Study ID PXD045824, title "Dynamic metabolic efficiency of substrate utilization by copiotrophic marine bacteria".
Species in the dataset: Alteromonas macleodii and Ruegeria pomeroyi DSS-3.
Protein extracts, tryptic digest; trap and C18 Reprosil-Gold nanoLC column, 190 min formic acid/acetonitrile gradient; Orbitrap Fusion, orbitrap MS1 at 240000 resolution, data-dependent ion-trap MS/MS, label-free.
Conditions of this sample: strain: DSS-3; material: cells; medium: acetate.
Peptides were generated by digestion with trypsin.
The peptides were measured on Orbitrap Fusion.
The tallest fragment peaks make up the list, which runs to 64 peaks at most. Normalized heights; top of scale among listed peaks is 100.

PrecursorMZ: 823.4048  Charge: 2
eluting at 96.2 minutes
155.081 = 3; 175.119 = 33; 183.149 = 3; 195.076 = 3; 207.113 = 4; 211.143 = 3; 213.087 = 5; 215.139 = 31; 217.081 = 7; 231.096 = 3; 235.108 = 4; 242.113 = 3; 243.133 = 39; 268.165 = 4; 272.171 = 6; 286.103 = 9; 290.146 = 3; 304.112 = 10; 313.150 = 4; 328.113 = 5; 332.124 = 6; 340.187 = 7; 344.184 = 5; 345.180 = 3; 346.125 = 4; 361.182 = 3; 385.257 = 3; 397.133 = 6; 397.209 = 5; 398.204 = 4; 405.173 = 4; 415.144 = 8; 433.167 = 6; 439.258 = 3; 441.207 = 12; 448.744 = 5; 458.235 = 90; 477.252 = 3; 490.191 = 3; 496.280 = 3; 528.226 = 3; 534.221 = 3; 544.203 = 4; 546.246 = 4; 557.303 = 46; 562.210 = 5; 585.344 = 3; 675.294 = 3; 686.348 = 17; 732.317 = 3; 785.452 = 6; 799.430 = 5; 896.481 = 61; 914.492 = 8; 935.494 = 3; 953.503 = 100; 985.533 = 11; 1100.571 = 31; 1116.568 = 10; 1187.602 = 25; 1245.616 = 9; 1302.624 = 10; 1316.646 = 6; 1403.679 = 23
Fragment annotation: 155.081: GP internal, 175.119: y1, 183.149: PL-CO internal, 207.113: SF-CO internal, 211.143: PL internal, 213.087: ET-H2O internal, 215.139: a2, 217.081: TD internal, 231.096: ET internal, 235.108: SF internal, 243.133: b2, 268.165: GPL internal, 286.103: TDS-H2O internal, 290.146: y2, 304.112: TDS internal, 328.113: ETD-H2O internal, 340.187: PLE internal, 344.184: b3, 346.125: ETD internal, 361.182: y3, 397.209: GPLE internal, 441.207: y4-NH3, 448.744: y8^2+, 458.235: y4, 477.252: y9^2+, 528.226: b5-H2O, 557.303: y5, 675.294: b6-H2O, 686.348: y6, 732.317: b7-H2O, 799.430: y7, 896.481: y8, 935.494: y9-H2O, 953.503: y9, 1100.571: y10, 1187.602: y11, 1302.624: y12, 1403.679: y13
Call: IETDSFGPLEVPADR
Posterior probability: 99%
Chemical formula: C72H112N18O26; Backbone bonds with an ion: 13 of 14; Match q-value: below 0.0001; Order not shown by the fragments: I1-E2
Probable second peptide in the scan: ATSAAEMAEVTAEIPR, charge 2, m/z 823.90; its peaks: 272.171: y2, 385.257: y3, 785.452: y7, 914.492: y8, 985.533: y9, 1116.568: y10, 1245.616: y11, 1316.646: y12